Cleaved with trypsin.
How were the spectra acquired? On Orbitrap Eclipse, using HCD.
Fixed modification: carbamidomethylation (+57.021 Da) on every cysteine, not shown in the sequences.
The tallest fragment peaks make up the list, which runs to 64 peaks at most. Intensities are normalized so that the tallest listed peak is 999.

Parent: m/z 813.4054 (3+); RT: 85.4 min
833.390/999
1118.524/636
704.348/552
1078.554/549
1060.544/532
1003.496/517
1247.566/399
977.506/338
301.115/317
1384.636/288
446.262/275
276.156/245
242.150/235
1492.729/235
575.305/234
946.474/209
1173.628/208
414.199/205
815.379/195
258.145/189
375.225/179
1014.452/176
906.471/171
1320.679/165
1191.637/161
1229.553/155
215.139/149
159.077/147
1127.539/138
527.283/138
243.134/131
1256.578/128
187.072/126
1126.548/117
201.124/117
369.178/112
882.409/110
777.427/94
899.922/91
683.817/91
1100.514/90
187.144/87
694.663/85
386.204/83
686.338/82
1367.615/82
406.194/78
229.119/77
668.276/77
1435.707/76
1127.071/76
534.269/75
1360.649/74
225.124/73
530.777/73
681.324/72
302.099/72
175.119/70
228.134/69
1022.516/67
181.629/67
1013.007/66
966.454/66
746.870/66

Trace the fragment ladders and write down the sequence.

The precursor has m/z 813.4054 and charge 3+, which gives a neutral mass of 2437.194 Da.

y series, C-terminal end first, starting from the mass of water plus a proton (19.018):
y2 276.156: +257.138 = a gap, perhaps E + K, or R + T
y3 375.225: +99.069 = V
y4 446.262: +71.037 = A
y5 575.305: +129.043 = E
y6 704.348: +129.043 = E
y7 833.390: +129.042 = E
y8 946.474: +113.084 = L/I
y9 1003.496: +57.022 = G
y10 1118.524: +115.028 = D
y11 1247.566: +129.042 = E
y12 1360.649: +113.083 = L/I
Taking the last y ion from MH+ leaves 1077.55 = a gap (residues unknown)

b ladder as read from the N-terminus, with a proton (1.007) as the base:
b ion 187.072: +186.065 = a gap, perhaps W, or A + D, or E + G
b ion 301.115: +114.043 = N
b ion 414.199: +113.084 = L/I
b ion 527.283: +113.084 = L/I
b ion 777.427: +250.144 = a gap, perhaps H + L/I
b ion 906.471: +129.044 = E
b ion 977.506: +71.035 = A
b ion 1078.554: +101.048 = T
b ion 1191.637: +113.083 = L/I
b ion 1320.679: +129.042 = E
b ion 1435.707: +115.028 = D
b ion 1492.729: +57.022 = G

That gives [gap 186.065]NLL[gap 250.144]EATLEDGLEEEAV[gap 257.138]; these steps do not settle the rest. I and L are not distinguished.

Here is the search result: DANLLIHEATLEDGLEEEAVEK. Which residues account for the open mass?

DA accounts for the 186.065 gap (calc. 186.064).
IH accounts for the 250.144 gap (calc. 250.143).
EK accounts for the 257.138 gap (calc. 257.138).
The peptide's calculated mass is 2437.186 Da.

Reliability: firm
Assigned peaks:
m/z 159.08: a2
m/z 187.07: b2
m/z 187.14: internal TL-CO
m/z 201.12: internal VE-CO
m/z 215.14: internal TL
m/z 225.12: internal LE-H2O
m/z 228.13: internal NL
m/z 229.12: internal VE
m/z 243.13: internal LE
m/z 258.15: y2-H2O
m/z 276.16: y2
m/z 301.12: b3
m/z 302.10: internal EDG
m/z 375.23: y3
m/z 386.20: a4
m/z 414.20: b4
m/z 446.26: y4
m/z 527.28: b5
m/z 530.78: b10-H2O²⁺
m/z 575.31: y5
m/z 686.34: y6-H2O
m/z 704.35: y6
m/z 746.87: b14²⁺
m/z 777.43: b7
m/z 815.38: y7-H2O
m/z 833.39: y7
m/z 899.92: y16²⁺
m/z 906.47: b8
m/z 946.47: y8
m/z 977.51: b9
m/z 1003.50: y9
m/z 1013.01: y18²⁺
m/z 1060.54: b10-H2O
m/z 1078.55: b10
m/z 1100.51: y10-H2O
m/z 1118.52: y10
m/z 1173.63: b11-H2O
m/z 1191.64: b11
m/z 1229.55: y11-H2O
m/z 1247.57: y11
m/z 1320.68: b12
m/z 1360.65: y12
m/z 1435.71: b13
m/z 1492.73: b14